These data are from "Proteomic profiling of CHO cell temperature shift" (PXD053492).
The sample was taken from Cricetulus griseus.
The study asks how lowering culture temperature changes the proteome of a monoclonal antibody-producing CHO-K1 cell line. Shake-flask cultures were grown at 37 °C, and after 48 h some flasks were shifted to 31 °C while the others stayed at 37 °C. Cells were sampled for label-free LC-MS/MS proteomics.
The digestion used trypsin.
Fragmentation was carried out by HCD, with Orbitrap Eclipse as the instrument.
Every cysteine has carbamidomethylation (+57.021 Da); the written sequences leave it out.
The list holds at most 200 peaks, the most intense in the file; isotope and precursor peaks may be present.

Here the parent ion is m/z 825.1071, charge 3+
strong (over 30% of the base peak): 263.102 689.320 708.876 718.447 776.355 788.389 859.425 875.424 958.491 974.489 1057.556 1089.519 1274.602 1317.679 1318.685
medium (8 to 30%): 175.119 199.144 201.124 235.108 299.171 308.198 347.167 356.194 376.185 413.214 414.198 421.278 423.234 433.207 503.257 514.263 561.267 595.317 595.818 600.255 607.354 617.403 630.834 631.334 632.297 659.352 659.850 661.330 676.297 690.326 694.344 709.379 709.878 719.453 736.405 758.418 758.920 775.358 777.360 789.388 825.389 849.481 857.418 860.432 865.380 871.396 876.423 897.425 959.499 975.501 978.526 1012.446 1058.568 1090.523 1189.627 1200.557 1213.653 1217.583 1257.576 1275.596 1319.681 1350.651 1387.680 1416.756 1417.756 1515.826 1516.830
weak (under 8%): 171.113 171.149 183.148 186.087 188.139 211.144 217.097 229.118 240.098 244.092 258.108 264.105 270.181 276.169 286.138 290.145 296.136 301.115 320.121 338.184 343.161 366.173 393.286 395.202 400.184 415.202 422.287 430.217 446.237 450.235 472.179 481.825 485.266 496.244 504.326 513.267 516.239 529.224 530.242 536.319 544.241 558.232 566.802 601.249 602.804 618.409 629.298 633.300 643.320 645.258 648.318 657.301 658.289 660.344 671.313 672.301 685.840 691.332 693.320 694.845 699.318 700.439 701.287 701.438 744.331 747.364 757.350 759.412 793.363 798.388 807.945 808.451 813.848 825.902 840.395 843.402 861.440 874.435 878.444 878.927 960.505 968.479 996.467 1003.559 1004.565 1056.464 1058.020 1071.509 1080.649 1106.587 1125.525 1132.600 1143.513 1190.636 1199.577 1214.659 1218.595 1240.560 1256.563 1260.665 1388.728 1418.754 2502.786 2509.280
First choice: LPPLPVTPGMEGAGVVVAVGEGVGDR
Assignment confidence: probable
Competing matches: n/a
Mods: none
Precursor error: -2.1 ppm
Share of listed intensity explained: 40%
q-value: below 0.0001
Protein match: Synaptic vesicle membrane protein VAT-1 homolog (A0A8C2LCW7)
Position in protein: 116-141
Residues whose order the peaks leave open: L1-P2, P5-V6, P8-M10
Peak annotations: 175.12 is y1 | 183.15 is a2 | 186.09 is int(GAG) | 211.14 is b2 | 240.10 is int(EGA-18) | 244.09 is int(GEG) | 258.11 is int(EGA) | 270.18 is int(VVA) | 286.14 is int(VGE) | 290.15 is y2 | 308.20 is b3 | 343.16 is int(VGEG) | 347.17 is y3 | 393.29 is a4 | 421.28 is b4 | 430.22 is y9^2+ | 446.24 is y4 | 503.26 is y5 | 617.40 is b6 | 618.41 is b6 isotope | 632.30 is y6 | 633.30 is y6 isotope | 671.31 is y7-18 | 672.30 is y7-17 | 689.32 is y7 | 690.33 is y7 isotope | 691.33 is y7 2nd isotope | 700.44 is b7-18 | 701.44 is b7-18 isotope | 718.45 is b7 | 719.45 is b7 isotope | 788.39 is y8 | 789.39 is y8 isotope | 859.43 is y9 | 860.43 is y9 isotope | 861.44 is y9 2nd isotope | 878.44 is y19^2+ | 958.49 is y10 | 959.50 is y10 isotope | 960.51 is y10 2nd isotope | 1003.56 is b10 | 1004.57 is b10 isotope | 1057.56 is y11 | 1058.57 is y11 isotope | 1132.60 is b11 | 1189.63 is b12 | 1190.64 is b12 isotope | 1213.65 is y13 | 1214.66 is y13 isotope | 1260.67 is b13 | 1317.68 is b14 | 1318.69 is b14 isotope | 1319.68 is b14 2nd isotope | 1416.76 is b15 | 1417.76 is b15 isotope | 1418.75 is b15 2nd isotope | 1515.83 is b16 | 1516.83 is b16 isotope
Likely interfering peptide: LHDVNNDGFLDEQELEALFTR (3+, m/z 825.73): 276.17 is y2 | 423.23 is y3 | 536.32 is y4 | 607.35 is y5 | 849.48 is y7 | 865.38 is b8 | 978.53 is y8 | 1012.45 is b9 | 1106.59 is y9 | 1125.53 is b10 | 1240.56 is b11 | 1350.65 is y11